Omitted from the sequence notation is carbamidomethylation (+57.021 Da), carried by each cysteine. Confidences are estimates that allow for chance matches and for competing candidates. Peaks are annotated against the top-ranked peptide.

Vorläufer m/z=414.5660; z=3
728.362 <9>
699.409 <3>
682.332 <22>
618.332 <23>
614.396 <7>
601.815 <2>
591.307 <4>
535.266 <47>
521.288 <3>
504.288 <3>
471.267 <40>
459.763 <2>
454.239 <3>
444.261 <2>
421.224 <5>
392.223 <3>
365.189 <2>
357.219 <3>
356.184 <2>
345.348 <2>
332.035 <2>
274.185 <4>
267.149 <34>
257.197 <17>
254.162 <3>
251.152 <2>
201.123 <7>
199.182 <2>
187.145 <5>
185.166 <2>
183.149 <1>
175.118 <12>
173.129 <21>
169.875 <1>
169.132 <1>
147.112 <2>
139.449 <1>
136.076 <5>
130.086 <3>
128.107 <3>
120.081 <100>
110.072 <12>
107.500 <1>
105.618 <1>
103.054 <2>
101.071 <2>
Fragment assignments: 173.13 (a2), 110.07 (immonium H), 175.12 (y1), 728.36 (y6), 201.12 (b2), 421.22 (y7++), 591.31 (y5), 521.29 (y9++)
Top hit: TVSLIHSSLER (very high)
Mods: none
Theoretical neutral mass: 1240.6776 Da
Mass error: -1.1 ppm
Explained intensity: 17%
Backbone bonds with an ion: 5 of 10
Source protein: Protein purity of essence (poe, Q9VLT5)
Protein positions: 3868-3878
Order not fixed by the main ion series: T1-V2, S3-L4, S7-E10

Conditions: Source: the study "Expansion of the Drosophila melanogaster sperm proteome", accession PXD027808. Species: Drosophila melanogaster. Recorded for this sample: strain: w1118; material: sperm from seminal vesicles; time: 7 days old; medium: cornmeal medium. enzyme=trypsin. Mass spectrometer: Q Exactive.